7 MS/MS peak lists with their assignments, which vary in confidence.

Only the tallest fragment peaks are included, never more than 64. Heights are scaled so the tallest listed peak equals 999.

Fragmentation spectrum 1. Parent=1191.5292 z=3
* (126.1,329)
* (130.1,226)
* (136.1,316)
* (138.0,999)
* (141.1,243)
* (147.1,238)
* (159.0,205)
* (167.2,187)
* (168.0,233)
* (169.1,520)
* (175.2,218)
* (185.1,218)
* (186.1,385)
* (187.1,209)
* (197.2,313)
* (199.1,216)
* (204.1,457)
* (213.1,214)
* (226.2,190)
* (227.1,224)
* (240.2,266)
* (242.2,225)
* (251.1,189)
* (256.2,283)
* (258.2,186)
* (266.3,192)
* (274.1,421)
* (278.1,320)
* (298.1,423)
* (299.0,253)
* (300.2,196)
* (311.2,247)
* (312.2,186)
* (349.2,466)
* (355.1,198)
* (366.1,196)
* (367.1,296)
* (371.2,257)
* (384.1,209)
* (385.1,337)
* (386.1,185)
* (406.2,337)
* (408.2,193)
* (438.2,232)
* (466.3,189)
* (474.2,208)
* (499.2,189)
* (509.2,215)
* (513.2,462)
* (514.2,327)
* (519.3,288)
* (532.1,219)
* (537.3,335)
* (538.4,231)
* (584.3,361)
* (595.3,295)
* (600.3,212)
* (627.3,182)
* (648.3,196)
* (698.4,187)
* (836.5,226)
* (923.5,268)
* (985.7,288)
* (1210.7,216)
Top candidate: no confident match

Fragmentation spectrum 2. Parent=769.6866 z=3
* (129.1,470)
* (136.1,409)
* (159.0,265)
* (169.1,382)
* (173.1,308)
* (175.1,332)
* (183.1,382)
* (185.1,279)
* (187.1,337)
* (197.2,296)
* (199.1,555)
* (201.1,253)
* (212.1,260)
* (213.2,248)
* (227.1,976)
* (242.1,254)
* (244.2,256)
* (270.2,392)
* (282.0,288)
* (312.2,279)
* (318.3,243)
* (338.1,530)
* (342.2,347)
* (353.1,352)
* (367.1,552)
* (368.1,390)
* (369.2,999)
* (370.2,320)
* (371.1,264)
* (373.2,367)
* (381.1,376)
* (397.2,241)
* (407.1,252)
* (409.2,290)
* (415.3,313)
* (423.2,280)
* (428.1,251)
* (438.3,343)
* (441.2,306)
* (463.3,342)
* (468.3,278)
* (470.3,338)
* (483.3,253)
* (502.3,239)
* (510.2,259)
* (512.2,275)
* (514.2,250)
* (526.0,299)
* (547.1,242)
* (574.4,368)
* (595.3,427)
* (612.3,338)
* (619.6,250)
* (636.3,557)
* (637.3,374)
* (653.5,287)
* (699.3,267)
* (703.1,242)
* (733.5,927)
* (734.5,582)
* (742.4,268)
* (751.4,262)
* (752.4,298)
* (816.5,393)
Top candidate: GALQAVPCVVNHDGVVAS(+79.97)M(+15.99)ADR as its M+2 isotope
ID confidence: very likely, 90%
Not ruled out: GALQAVPCVVN(+0.98)HDGVVAS(+79.97)M(+15.99)ADR as its M+1 isotope, long shot, 5%
Modified residues: phosphorylation on S18 and oxidation on M19 | Molecular formula: C92H154N29O34PS2 | Cleavages seen: 5 of 21
Assignments for the first candidate:
* (129.1,470) "b2"
* (136.1,409) "?"
* (159.0,265) "?"
* (169.1,382) "?"
* (173.1,308) "?"
* (175.1,332) "y1"
* (183.1,382) "?"
* (185.1,279) "?"
* (187.1,337) "?"
* (197.2,296) "?"
* (199.1,555) "?"
* (201.1,253) "?"
* (212.1,260) "?"
* (213.2,248) "?"
* (227.1,976) "?"
* (242.1,254) "b3"
* (244.2,256) "?"
* (270.2,392) "?"
* (282.0,288) "?"
* (312.2,279) "?"
* (318.3,243) "?"
* (338.1,530) "?"
* (342.2,347) "?"
* (353.1,352) "?"
* (367.1,552) "?"
* (368.1,390) "?"
* (369.2,999) "?"
* (370.2,320) "?"
* (371.1,264) "?"
* (373.2,367) "?"
* (381.1,376) "?"
* (397.2,241) "?"
* (407.1,252) "?"
* (409.2,290) "?"
* (415.3,313) "?"
* (423.2,280) "b5-H2O or y7(2+)"
* (428.1,251) "?"
* (438.3,343) "?"
* (441.2,306) "b5"
* (463.3,342) "?"
* (468.3,278) "?"
* (470.3,338) "?"
* (483.3,253) "?"
* (502.3,239) "?"
* (510.2,259) "?"
* (512.2,275) "?"
* (514.2,250) "?"
* (526.0,299) "?"
* (547.1,242) "?"
* (574.4,368) "?"
* (595.3,427) "b12(2+)"
* (612.3,338) "?"
* (619.6,250) "?"
* (636.3,557) "?"
* (637.3,374) "?"
* (653.5,287) "?"
* (699.3,267) "?"
* (703.1,242) "?"
* (733.5,927) "?"
* (734.5,582) "?"
* (742.4,268) "?"
* (751.4,262) "?"
* (752.4,298) "?"
* (816.5,393) "?"

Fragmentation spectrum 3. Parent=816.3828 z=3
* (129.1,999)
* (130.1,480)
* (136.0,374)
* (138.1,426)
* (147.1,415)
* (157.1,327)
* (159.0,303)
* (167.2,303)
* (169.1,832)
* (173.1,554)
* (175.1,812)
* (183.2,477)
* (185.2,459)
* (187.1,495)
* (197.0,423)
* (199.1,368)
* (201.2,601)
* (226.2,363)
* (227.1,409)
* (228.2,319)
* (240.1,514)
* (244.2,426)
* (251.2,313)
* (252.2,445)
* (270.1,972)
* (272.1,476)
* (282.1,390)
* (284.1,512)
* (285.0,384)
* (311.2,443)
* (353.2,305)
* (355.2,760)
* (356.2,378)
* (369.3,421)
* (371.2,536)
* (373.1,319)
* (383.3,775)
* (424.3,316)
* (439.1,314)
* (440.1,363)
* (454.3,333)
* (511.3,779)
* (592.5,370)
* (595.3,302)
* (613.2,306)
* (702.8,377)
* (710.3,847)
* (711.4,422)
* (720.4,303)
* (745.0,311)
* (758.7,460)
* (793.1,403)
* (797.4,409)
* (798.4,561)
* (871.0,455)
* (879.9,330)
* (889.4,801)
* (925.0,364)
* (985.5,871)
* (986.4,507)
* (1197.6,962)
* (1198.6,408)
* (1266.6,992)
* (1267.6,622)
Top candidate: no reliable match

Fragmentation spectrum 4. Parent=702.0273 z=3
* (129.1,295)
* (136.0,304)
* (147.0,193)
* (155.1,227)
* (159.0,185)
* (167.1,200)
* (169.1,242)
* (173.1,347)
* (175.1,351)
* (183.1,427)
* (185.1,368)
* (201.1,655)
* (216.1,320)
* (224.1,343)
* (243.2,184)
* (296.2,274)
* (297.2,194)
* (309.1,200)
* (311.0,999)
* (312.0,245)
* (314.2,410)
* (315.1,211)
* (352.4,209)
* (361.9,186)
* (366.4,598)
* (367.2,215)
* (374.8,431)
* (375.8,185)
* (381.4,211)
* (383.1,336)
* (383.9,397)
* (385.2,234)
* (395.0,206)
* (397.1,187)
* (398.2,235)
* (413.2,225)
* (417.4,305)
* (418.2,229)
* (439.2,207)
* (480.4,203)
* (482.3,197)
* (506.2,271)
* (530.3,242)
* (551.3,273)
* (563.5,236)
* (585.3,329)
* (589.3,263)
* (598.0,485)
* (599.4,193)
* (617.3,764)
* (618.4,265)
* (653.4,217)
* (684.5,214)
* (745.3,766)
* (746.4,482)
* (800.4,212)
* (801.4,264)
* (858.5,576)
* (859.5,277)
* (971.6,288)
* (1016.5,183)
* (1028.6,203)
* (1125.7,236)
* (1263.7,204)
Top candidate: EALVSQPSS(+79.97)PGLLQSLLER
ID confidence: very likely, 85%
Not ruled out: EALVSQPS(+79.97)SPGLLQSLLER, long shot, 10%
Modified residues: phosphorylation on S9 | Molecular formula: C88H151N24O33P | Cleavages seen: 12 of 18
Assignments for the first candidate:
* (129.1,295) "?"
* (136.0,304) "?"
* (147.0,193) "?"
* (155.1,227) "?"
* (159.0,185) "?"
* (167.1,200) "?"
* (169.1,242) "?"
* (173.1,347) "a2"
* (175.1,351) "y1"
* (183.1,427) "b2-H2O"
* (185.1,368) "?"
* (201.1,655) "b2"
* (216.1,320) "?"
* (224.1,343) "?"
* (243.2,184) "?"
* (296.2,274) "b3-H2O"
* (297.2,194) "?"
* (309.1,200) "?"
* (311.0,999) "?"
* (312.0,245) "?"
* (314.2,410) "b3"
* (315.1,211) "?"
* (352.4,209) "?"
* (361.9,186) "?"
* (366.4,598) "?"
* (367.2,215) "?"
* (374.8,431) "?"
* (375.8,185) "?"
* (381.4,211) "?"
* (383.1,336) "?"
* (383.9,397) "?"
* (385.2,234) "?"
* (395.0,206) "?"
* (397.1,187) "?"
* (398.2,235) "?"
* (413.2,225) "b4"
* (417.4,305) "y3"
* (418.2,229) "?"
* (439.2,207) "?"
* (480.4,203) "?"
* (482.3,197) "b5-H2O"
* (506.2,271) "?"
* (530.3,242) "y4"
* (551.3,273) "?"
* (563.5,236) "y10(2+)"
* (585.3,329) "?"
* (589.3,263) "?"
* (598.0,485) "y11-H3PO4(2+)"
* (599.4,193) "y5-H2O"
* (617.3,764) "y5"
* (618.4,265) "y5 isotope"
* (653.4,217) "?"
* (684.5,214) "?"
* (745.3,766) "y6"
* (746.4,482) "y6 isotope"
* (800.4,212) "?"
* (801.4,264) "?"
* (858.5,576) "y7"
* (859.5,277) "y7 isotope"
* (971.6,288) "y8"
* (1016.5,183) "?"
* (1028.6,203) "y9"
* (1125.7,236) "y10"
* (1263.7,204) "?"

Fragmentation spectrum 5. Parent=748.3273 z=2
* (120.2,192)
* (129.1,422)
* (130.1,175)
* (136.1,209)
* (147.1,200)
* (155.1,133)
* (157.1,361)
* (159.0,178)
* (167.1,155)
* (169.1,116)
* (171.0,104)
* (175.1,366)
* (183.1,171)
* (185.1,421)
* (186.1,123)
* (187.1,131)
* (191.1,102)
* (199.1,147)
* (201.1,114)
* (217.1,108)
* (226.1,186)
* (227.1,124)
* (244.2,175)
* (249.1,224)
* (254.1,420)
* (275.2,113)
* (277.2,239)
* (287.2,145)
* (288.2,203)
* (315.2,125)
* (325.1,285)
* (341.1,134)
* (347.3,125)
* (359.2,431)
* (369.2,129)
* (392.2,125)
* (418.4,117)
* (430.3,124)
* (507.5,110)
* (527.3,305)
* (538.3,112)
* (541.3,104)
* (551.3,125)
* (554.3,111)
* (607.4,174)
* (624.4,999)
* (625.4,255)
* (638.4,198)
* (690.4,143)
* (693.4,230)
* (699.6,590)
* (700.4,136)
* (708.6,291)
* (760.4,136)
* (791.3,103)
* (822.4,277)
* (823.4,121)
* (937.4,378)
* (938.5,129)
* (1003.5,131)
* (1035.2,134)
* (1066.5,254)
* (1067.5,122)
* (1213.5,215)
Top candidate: LAFEDES(+79.97)PPAPSR
ID confidence: near certain, 99%
Modified residues: phosphorylation on S7 | Molecular formula: C62H95N16O25P | Cleavages seen: 7 of 12
Assignments:
* (120.2,192) "imm(F)"
* (129.1,422) "?"
* (130.1,175) "?"
* (136.1,209) "?"
* (147.1,200) "?"
* (155.1,133) "?"
* (157.1,361) "a2 or y1-H2O"
* (159.0,178) "?"
* (167.1,155) "b2-H2O"
* (169.1,116) "?"
* (171.0,104) "?"
* (175.1,366) "y1"
* (183.1,171) "?"
* (185.1,421) "b2"
* (186.1,123) "?"
* (187.1,131) "?"
* (191.1,102) "?"
* (199.1,147) "?"
* (201.1,114) "?"
* (217.1,108) "?"
* (226.1,186) "?"
* (227.1,124) "?"
* (244.2,175) "?"
* (249.1,224) "?"
* (254.1,420) "?"
* (275.2,113) "?"
* (277.2,239) "?"
* (287.2,145) "?"
* (288.2,203) "?"
* (315.2,125) "?"
* (325.1,285) "?"
* (341.1,134) "y3-H2O"
* (347.3,125) "y7-H3PO4(2+)"
* (359.2,431) "y3"
* (369.2,129) "?"
* (392.2,125) "?"
* (418.4,117) "?"
* (430.3,124) "y4"
* (507.5,110) "?"
* (527.3,305) "y5"
* (538.3,112) "?"
* (541.3,104) "?"
* (551.3,125) "?"
* (554.3,111) "?"
* (607.4,174) "?"
* (624.4,999) "y6"
* (625.4,255) "y6 isotope"
* (638.4,198) "?"
* (690.4,143) "?"
* (693.4,230) "y7-H3PO4"
* (699.6,590) "precursor-H3PO4(2+)"
* (700.4,136) "?"
* (708.6,291) "?"
* (760.4,136) "?"
* (791.3,103) "y7"
* (822.4,277) "y8-H3PO4"
* (823.4,121) "y8-H3PO4 isotope"
* (937.4,378) "y9-H3PO4"
* (938.5,129) "y9-H3PO4 isotope"
* (1003.5,131) "?"
* (1035.2,134) "?"
* (1066.5,254) "y10-H3PO4 or b9"
* (1067.5,122) "?"
* (1213.5,215) "y11-H3PO4"

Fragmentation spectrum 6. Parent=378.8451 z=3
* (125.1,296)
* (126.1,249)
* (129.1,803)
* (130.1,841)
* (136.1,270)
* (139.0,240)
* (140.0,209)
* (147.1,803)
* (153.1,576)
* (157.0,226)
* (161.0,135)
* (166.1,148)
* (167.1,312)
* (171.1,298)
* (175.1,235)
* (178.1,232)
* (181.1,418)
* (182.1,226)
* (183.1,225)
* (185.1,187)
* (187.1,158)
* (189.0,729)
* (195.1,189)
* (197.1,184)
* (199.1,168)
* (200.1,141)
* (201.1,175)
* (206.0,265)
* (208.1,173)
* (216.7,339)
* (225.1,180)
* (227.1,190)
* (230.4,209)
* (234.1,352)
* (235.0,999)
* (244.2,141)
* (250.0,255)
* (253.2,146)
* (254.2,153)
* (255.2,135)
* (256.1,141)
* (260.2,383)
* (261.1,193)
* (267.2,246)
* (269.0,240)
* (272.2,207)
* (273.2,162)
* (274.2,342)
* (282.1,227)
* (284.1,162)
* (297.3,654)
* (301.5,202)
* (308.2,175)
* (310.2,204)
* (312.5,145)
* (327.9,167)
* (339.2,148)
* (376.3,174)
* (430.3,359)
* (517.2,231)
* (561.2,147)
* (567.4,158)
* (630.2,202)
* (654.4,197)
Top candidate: ESS(+79.97)PSHGLLK
ID confidence: likely, 75%
Not ruled out: ES(+79.97)SPSHGLLK, long shot, 25%
Assignments for the first candidate:
* (125.1,296) "?"
* (126.1,249) "?"
* (129.1,803) "y1-H2O"
* (130.1,841) "?"
* (136.1,270) "?"
* (139.0,240) "?"
* (140.0,209) "?"
* (147.1,803) "y1"
* (153.1,576) "?"
* (157.0,226) "?"
* (161.0,135) "?"
* (166.1,148) "?"
* (167.1,312) "?"
* (171.1,298) "?"
* (175.1,235) "?"
* (178.1,232) "?"
* (181.1,418) "?"
* (182.1,226) "?"
* (183.1,225) "?"
* (185.1,187) "?"
* (187.1,158) "?"
* (189.0,729) "a2"
* (195.1,189) "?"
* (197.1,184) "?"
* (199.1,168) "b2-H2O"
* (200.1,141) "?"
* (201.1,175) "?"
* (206.0,265) "?"
* (208.1,173) "?"
* (216.7,339) "?"
* (225.1,180) "?"
* (227.1,190) "?"
* (230.4,209) "?"
* (234.1,352) "?"
* (235.0,999) "?"
* (244.2,141) "?"
* (250.0,255) "?"
* (253.2,146) "?"
* (254.2,153) "?"
* (255.2,135) "?"
* (256.1,141) "?"
* (260.2,383) "y2"
* (261.1,193) "?"
* (267.2,246) "?"
* (269.0,240) "?"
* (272.2,207) "?"
* (273.2,162) "?"
* (274.2,342) "?"
* (282.1,227) "?"
* (284.1,162) "?"
* (297.3,654) "?"
* (301.5,202) "?"
* (308.2,175) "?"
* (310.2,204) "?"
* (312.5,145) "?"
* (327.9,167) "y6(2+)"
* (339.2,148) "?"
* (376.3,174) "y7(2+)"
* (430.3,359) "y4"
* (517.2,231) "?"
* (561.2,147) "?"
* (567.4,158) "y5"
* (630.2,202) "?"
* (654.4,197) "y6"

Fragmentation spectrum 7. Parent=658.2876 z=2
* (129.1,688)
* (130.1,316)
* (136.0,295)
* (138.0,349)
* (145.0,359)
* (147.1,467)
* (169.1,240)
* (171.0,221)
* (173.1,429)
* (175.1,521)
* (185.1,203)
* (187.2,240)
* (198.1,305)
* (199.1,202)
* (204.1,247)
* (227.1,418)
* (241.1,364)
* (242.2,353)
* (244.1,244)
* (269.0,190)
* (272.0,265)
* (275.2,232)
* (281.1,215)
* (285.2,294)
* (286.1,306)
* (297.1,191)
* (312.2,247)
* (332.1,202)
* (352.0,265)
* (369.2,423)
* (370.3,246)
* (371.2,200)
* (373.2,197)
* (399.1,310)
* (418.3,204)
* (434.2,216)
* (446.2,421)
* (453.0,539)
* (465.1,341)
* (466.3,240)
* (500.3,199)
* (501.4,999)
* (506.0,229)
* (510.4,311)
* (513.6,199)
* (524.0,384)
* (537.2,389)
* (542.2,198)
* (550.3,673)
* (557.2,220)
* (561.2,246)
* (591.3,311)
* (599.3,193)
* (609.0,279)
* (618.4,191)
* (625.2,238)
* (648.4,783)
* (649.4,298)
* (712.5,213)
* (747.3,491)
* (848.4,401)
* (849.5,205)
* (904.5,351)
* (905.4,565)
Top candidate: SEPPGSGS(+79.97)PAPPR
ID confidence: very likely, 90%
Not ruled out: SEPPGS(+79.97)GSPAPPR, long shot, 5%
Modified residues: phosphorylation on S8 | Molecular formula: C52H83N16O22P | Cleavages seen: 6 of 12
Assignments for the first candidate:
* (129.1,688) "?"
* (130.1,316) "?"
* (136.0,295) "?"
* (138.0,349) "?"
* (145.0,359) "?"
* (147.1,467) "?"
* (169.1,240) "?"
* (171.0,221) "?"
* (173.1,429) "?"
* (175.1,521) "y1"
* (185.1,203) "?"
* (187.2,240) "?"
* (198.1,305) "?"
* (199.1,202) "?"
* (204.1,247) "?"
* (227.1,418) "?"
* (241.1,364) "?"
* (242.2,353) "?"
* (244.1,244) "?"
* (269.0,190) "?"
* (272.0,265) "y2"
* (275.2,232) "?"
* (281.1,215) "?"
* (285.2,294) "?"
* (286.1,306) "a3"
* (297.1,191) "?"
* (312.2,247) "?"
* (332.1,202) "?"
* (352.0,265) "?"
* (369.2,423) "y3"
* (370.3,246) "?"
* (371.2,200) "?"
* (373.2,197) "?"
* (399.1,310) "?"
* (418.3,204) "?"
* (434.2,216) "?"
* (446.2,421) "?"
* (453.0,539) "?"
* (465.1,341) "?"
* (466.3,240) "?"
* (500.3,199) "?"
* (501.4,999) "?"
* (506.0,229) "?"
* (510.4,311) "?"
* (513.6,199) "?"
* (524.0,384) "?"
* (537.2,389) "y5 or b6-H2O"
* (542.2,198) "?"
* (550.3,673) "y11(2+)"
* (557.2,220) "?"
* (561.2,246) "?"
* (591.3,311) "?"
* (599.3,193) "?"
* (609.0,279) "?"
* (618.4,191) "?"
* (625.2,238) "?"
* (648.4,783) "?"
* (649.4,298) "?"
* (712.5,213) "?"
* (747.3,491) "?"
* (848.4,401) "y8"
* (849.5,205) "?"
* (904.5,351) "y10-H3PO4"
* (905.4,565) "y9"

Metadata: Origin (species): Mus musculus. Source instrument: Orbitrap Fusion Lumos. MS2 resolution: low (0.5 m/z tolerance).